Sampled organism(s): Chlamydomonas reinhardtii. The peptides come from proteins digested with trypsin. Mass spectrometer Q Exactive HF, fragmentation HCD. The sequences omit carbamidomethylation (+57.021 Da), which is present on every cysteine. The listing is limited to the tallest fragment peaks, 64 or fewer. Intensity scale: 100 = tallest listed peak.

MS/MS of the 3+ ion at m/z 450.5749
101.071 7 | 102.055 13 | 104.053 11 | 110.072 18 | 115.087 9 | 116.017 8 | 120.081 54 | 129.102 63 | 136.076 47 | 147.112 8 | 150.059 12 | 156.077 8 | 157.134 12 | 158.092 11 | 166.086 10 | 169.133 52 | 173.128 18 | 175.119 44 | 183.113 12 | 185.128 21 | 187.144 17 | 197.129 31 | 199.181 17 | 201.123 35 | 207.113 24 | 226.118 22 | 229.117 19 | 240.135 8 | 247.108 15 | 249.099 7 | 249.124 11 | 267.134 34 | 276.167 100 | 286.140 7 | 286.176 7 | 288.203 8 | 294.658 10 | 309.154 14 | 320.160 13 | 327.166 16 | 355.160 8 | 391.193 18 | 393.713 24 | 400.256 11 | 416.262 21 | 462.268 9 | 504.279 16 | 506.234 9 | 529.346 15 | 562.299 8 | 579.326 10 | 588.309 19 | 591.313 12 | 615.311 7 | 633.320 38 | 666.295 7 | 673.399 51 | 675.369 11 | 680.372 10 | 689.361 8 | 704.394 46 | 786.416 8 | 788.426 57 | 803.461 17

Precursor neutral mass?
With 1.00728 as the proton mass, (m/z − 1.00728) × 3 = 1348.703 Da.

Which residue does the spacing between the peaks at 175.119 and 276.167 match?
For a gap of 101.048, the match is threonine (T), with residue mass 101.048.

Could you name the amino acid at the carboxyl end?
Arginine (R)

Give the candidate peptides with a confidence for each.
YKPQTVELDTR
Assignment confidence: confident, 99%

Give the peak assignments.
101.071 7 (imm. Q) | 102.055 13 (imm. E) | 104.053 11 (unassigned) | 110.072 18 (unassigned) | 115.087 9 (unassigned) | 116.017 8 (unassigned) | 120.081 54 (unassigned) | 129.102 63 (unassigned) | 136.076 47 (imm. Y) | 147.112 8 (unassigned) | 150.059 12 (unassigned) | 156.077 8 (unassigned) | 157.134 12 (unassigned) | 158.092 11 (y1-NH3) | 166.086 10 (unassigned) | 169.133 52 (unassigned) | 173.128 18 (unassigned) | 175.119 44 (y1) | 183.113 12 (unassigned) | 185.128 21 (unassigned) | 187.144 17 (unassigned) | 197.129 31 (unassigned) | 199.181 17 (unassigned) | 201.123 35 (unassigned) | 207.113 24 (unassigned) | 226.118 22 (unassigned) | 229.117 19 (unassigned) | 240.135 8 (unassigned) | 247.108 15 (unassigned) | 249.099 7 (unassigned) | 249.124 11 (unassigned) | 267.134 34 (unassigned) | 276.167 100 (y2) | 286.140 7 (unassigned) | 286.176 7 (unassigned) | 288.203 8 (unassigned) | 294.658 10 (unassigned) | 309.154 14 (int. PQT-H2O) | 320.160 13 (unassigned) | 327.166 16 (int. PQT) | 355.160 8 (unassigned) | 391.193 18 (y3) | 393.713 24 (unassigned) | 400.256 11 (unassigned) | 416.262 21 (unassigned) | 462.268 9 (unassigned) | 504.279 16 (y4) | 506.234 9 (unassigned) | 529.346 15 (unassigned) | 562.299 8 (unassigned) | 579.326 10 (unassigned) | 588.309 19 (unassigned) | 591.313 12 (unassigned) | 615.311 7 (y5-H2O) | 633.320 38 (y5) | 666.295 7 (unassigned) | 673.399 51 (unassigned) | 675.369 11 (unassigned) | 680.372 10 (unassigned) | 689.361 8 (unassigned) | 704.394 46 (unassigned) | 786.416 8 (unassigned) | 788.426 57 (unassigned) | 803.461 17 (unassigned)